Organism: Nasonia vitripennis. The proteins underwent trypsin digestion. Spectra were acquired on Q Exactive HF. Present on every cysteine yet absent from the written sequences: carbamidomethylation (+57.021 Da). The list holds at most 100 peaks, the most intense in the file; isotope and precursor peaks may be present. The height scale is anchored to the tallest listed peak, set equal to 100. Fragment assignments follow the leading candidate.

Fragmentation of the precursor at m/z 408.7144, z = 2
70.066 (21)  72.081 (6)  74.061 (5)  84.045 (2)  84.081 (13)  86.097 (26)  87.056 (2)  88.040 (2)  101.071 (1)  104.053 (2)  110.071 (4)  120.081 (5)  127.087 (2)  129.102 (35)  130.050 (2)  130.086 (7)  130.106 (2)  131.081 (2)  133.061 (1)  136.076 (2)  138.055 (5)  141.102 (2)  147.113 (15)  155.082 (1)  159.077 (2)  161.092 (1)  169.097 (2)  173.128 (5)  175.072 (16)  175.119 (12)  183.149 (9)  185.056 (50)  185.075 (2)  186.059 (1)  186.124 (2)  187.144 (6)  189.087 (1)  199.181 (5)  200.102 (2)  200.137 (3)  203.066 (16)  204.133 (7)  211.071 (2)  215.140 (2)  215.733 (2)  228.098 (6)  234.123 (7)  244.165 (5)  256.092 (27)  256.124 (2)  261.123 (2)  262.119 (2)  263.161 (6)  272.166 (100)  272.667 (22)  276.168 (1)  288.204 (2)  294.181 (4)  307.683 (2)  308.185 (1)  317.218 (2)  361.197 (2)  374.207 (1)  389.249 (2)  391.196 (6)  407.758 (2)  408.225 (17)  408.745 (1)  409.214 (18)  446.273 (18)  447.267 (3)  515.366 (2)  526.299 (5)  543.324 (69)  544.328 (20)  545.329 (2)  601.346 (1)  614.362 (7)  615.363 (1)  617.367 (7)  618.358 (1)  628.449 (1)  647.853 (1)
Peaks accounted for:
mz,ion
175.119,y1 +R
288.204,y2 +I
389.249,y3 +T
446.273,y4 +G
543.324,y5 +P
272.166,y5++
614.362,y6 +A
307.683,y6++
203.066,b2 +DS
526.299,y5-NH3
263.161,y5-H2O++
185.056,b2-H2O
256.092,b3-H2O
88.040,a1
175.072,a2
127.087,PG-CO internal
131.081,SA-CO internal
141.102,AP-CO internal
155.082,PG internal
159.077,SA internal
169.097,AP internal
187.144,TI-CO internal
215.140,TI internal
70.066,immonium P
74.061,immonium T
86.097,immonium L/I
186.059,b2-H2O M+1
272.667,y5++ M+1
308.185,y6++ M+1
544.328,y5 M+1
545.329,y5 M+2
615.363,y6 M+1
Peptide: DSAPGTIR [firm, 99%]
Modifications: none | Formula: C33H57N11O13 | Calculated monoisotopic mass: 815.4137 Da | Intensity explained: 65% | From protein: Nucleoside diphosphate kinase (A0A7M7GFR3) | Taxon: Nasonia vitripennis | Measured neutral mass: 815.414 Da | Order not shown by the fragments: D1-S2